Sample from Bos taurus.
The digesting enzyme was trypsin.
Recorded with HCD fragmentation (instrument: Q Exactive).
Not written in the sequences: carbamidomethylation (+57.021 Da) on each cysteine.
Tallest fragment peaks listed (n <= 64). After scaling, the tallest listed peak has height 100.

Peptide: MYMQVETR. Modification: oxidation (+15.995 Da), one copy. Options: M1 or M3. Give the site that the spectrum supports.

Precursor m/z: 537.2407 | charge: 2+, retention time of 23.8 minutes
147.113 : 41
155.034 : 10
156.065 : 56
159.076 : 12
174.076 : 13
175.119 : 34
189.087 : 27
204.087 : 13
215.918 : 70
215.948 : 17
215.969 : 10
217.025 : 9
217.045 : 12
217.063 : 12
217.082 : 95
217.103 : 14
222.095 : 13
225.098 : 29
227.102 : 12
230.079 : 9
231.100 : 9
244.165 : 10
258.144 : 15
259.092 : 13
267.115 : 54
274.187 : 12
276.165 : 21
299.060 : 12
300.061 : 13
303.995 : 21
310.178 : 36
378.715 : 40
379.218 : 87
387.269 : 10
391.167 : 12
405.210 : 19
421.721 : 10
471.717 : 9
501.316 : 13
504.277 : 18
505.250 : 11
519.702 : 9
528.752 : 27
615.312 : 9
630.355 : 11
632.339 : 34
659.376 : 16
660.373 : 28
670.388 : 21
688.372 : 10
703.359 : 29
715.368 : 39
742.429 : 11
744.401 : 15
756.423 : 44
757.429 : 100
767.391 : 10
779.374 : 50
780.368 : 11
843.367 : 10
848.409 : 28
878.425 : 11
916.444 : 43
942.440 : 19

The site is M3, that is, MYM(ox)QVETR. The observation of y(7) 2+ at 471.717, y(6) at 779.374 and y(7) at 942.440 is consistent with M3 and inconsistent with M1.

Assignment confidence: 99%
Assignments: y(1) at 175.119, y(2) at 276.165, y(3) at 405.210, y(4) at 504.277, y(5) at 632.339, y(6) at 779.374, y(7) at 942.440, y(7) 2+ at 471.717, y(5)-NH3 at 615.312, a(2) at 267.115
Likely co-fragmented peptide: GTGDNENLVR, 2+, precursor 537.76. Ions: b(2) at 159.076, y(2) at 274.187, y(3) at 387.269, y(4) at 501.316, y(5) at 630.355, y(6) at 744.401, y(8) at 916.444